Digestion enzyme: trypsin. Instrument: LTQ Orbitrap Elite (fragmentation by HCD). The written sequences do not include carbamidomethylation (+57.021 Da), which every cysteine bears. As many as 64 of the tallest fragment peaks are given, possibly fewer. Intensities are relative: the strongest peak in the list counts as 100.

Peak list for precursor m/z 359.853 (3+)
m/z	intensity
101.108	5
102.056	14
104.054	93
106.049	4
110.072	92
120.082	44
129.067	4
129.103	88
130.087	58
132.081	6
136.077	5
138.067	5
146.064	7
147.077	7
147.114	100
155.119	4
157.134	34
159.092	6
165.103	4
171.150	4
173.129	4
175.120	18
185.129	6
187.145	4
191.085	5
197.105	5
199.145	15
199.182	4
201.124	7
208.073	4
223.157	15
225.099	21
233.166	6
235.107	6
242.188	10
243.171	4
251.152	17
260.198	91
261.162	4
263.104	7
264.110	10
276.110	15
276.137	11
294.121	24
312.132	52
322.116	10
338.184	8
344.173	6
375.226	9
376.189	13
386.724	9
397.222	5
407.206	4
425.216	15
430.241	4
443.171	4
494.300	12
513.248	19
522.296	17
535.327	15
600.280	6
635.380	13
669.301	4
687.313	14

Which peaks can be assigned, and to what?
147.11 y1, 260.20 y2, 375.23 y3, 522.30 y4, 635.38 y5, 386.72 y6++, 430.24 y7++, 443.17 b4, 129.10 y1-H2O, 130.09 y1-NH3, 242.19 y2-H2O, 243.17 y2-NH3, 191.09 a2, 197.11 int SH-CO, 223.16 int HI-CO, 225.10 int SH, 233.17 int IF-CO, 235.11 int FD-CO, 251.15 int HI, 261.16 int IF, 263.10 int FD, 294.12 int SSH-H2O, 312.13 int SSH, 338.18 int SHI, 376.19 int IFD, 425.22 int SSHI, 513.25 int HIFD, 101.11 immonium K, 104.05 immonium M, 110.07 immonium H, 120.08 immonium F

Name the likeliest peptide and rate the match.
{"MSSHIFDLK": "firm"}

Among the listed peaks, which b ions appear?
b4.

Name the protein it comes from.
NADH-cytochrome b5 reductase 2 (MCR1, Q59M70), residues 130 to 138.

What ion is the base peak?
The ion y1 accounts for m/z 147.114: the last residue (K), charge 1+.